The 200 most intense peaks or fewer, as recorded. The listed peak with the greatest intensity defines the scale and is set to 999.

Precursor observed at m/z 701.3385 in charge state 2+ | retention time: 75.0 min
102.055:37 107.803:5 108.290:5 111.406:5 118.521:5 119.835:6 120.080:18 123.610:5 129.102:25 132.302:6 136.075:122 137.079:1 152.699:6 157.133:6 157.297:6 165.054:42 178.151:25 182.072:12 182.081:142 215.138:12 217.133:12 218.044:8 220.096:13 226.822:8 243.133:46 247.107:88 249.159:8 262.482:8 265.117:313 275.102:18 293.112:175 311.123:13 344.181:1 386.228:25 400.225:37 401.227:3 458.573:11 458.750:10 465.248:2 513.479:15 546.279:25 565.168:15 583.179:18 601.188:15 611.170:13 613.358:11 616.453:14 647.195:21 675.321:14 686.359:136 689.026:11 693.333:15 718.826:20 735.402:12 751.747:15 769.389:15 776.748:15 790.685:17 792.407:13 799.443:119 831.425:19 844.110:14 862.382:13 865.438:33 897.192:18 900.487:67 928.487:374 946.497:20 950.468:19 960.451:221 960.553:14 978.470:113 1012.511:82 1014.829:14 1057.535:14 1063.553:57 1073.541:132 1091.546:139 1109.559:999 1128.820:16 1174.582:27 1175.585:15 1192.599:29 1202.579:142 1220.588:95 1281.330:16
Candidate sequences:
1. EYPFRVGELEY [almost certain, 99%]
Formula: C66H92N14O20
Theoretical neutral mass: 1400.6612 Da
Share of listed intensity explained: 70%
Bond coverage: 8 of 10
Source protein: TPR and ankyrin repeat-containing protein 1 (TRANK1, O15050)
Measured neutral mass: 1400.662 Da
Order taken from the database: E1-Y2, G7-E8
Explained peaks:
1109.56	y9
265.12	a2
960.45	b8-H2O
293.11	b2
1202.58	b10-H2O
182.08	y1
1091.55	b9
686.36	internal PFRVGE
1073.54	b9-H2O
136.08	immonium Y
978.47	b8
1220.59	b10
1012.51	y8
1063.55	a9
243.13	internal EL
102.06	a1
865.44	y7
1192.60	a10
546.28	b9++
950.47	a8
120.08	immonium F
275.10	b2-H2O
693.33	b5
675.32	b5-H2O
792.41	b6
311.12	y2
215.14	internal EL-CO
401.23	internal PFR
137.08	immonium Y isotope

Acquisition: Recorded for this sample: organism: Homo sapiens infected with Mycobacterium bovis BCG; strain: THP-1; material: macrophage-like cells (PMA-differentiated); treatment: infection with BCG-GFP; extract: HLA class I-bound peptides (W6/32 immunoprecipitation); fraction: pooled odd HPLC fractions. Enzyme: none (no digestion step). The instrument in this experiment was Orbitrap Fusion Lumos.